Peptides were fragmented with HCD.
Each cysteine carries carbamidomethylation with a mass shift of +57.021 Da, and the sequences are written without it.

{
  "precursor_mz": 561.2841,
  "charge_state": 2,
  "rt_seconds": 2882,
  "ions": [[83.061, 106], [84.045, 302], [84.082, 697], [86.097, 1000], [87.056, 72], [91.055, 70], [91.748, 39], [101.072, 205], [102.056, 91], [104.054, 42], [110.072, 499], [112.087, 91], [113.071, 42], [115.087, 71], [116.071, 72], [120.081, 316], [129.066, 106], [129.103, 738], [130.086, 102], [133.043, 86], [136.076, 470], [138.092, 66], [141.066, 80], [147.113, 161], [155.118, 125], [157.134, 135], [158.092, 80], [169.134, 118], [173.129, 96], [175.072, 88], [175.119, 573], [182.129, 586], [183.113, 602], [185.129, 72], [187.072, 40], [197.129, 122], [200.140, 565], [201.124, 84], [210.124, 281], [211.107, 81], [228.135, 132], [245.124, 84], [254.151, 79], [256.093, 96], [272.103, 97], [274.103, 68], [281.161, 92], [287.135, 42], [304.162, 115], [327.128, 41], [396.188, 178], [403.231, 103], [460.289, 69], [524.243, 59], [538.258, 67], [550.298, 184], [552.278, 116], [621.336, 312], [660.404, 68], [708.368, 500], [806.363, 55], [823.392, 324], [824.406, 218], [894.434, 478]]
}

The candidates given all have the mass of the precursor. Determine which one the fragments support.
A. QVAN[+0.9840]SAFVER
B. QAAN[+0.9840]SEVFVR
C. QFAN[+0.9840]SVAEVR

A (QVAN[+0.9840]SAFVER). Ion types: b and y; matched: 9 for A, 1 for B and 2 for C.

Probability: 99%
Fragment assignments:
84.045,immonium E-H2O
101.072,a(1)
102.056,immonium E
112.087,immonium R-NH3
120.081,immonium F
158.092,y(1)-NH3
175.119,y(1)
200.140,a(2)
210.124,b(2)-H2O
211.107,b(2)-NH3
228.135,b(2)
256.093,int. AN[+0.9840]S-H2O
274.103,int. AN[+0.9840]S
281.161,b(3)-H2O
287.135,y(2)-NH3
304.162,y(2)
396.188,b(4)-H2O
403.231,y(3)
550.298,y(4)
552.278,precursor-H2O++
621.336,y(5)
708.368,y(6)
806.363,y(7)-NH3
823.392,y(7)
894.434,y(8)